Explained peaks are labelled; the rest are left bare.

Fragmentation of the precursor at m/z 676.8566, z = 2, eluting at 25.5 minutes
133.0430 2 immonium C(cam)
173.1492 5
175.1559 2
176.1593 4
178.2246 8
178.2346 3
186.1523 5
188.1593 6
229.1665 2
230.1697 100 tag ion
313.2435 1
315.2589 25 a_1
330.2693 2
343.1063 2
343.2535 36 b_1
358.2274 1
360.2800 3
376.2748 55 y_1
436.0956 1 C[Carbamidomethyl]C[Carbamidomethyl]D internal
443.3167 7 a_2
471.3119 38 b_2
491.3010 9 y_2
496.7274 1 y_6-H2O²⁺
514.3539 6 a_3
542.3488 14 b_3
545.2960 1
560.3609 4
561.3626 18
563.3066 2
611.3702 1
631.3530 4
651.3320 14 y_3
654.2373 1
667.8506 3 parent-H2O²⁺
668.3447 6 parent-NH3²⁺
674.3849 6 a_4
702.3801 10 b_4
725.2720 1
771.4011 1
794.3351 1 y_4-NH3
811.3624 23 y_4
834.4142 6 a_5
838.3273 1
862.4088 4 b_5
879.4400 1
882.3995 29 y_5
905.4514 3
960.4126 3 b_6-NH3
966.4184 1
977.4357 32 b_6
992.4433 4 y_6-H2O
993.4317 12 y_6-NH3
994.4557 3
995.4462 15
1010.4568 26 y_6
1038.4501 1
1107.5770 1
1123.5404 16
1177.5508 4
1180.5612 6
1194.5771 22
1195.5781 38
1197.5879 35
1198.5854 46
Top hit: [TMT6plex]-LQAC[Carbamidomethyl]C[Carbamidomethyl]DK[TMT6plex] [good]
PTMs: a TMT 6/10/11-plex tag on the N-terminus, carbamidomethylation on C4, carbamidomethylation on C5 and a TMT 6/10/11-plex tag on K7
Chemical formula: C50[13C]8H99N13[15N]2O17S2
Precursor mass error: -0.5 ppm
Bonds covered: 6 of 6
Neutral mass: 1351.699 Da
Order not fixed by the main ion series: none

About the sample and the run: In terms of species, the sample is from Rattus norvegicus. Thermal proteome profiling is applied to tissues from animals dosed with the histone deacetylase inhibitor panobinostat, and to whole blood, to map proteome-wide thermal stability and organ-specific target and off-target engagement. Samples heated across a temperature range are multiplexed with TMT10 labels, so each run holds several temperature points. The sample was digested using trypsin. Data were collected with HCD fragmentation on Q Exactive.